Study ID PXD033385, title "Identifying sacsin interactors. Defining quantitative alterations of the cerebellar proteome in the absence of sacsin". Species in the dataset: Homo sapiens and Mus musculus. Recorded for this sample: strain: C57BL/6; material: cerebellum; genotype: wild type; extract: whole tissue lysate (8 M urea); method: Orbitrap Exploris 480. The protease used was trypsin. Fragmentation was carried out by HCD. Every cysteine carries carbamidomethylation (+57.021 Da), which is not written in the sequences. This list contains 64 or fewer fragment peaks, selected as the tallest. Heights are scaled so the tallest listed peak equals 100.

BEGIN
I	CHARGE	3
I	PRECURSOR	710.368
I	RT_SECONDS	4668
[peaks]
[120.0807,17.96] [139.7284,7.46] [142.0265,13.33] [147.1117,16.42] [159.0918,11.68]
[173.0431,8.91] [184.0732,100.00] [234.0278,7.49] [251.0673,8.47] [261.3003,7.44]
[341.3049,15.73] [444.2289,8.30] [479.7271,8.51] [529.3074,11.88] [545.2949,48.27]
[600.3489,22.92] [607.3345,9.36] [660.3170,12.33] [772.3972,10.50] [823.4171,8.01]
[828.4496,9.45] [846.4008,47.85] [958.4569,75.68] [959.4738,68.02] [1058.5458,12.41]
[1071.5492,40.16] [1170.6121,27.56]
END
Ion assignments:
147.1117  y1
159.0918  imm W
479.7271  b10 2+
545.2949  y5
660.3170  y6
772.3972  b8
846.4008  y7
958.4569  b10
959.4738  y8
1058.5458  y9
1071.5492  b11
1170.6121  b12
Proposed peptides:
1) GRISVGSDADLVIWDPDSVK - 90%
Molecular formula: C93H149N25O32 | Bond coverage: 8 of 19 | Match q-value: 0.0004 | Precursor neutral mass: 2128.082 Da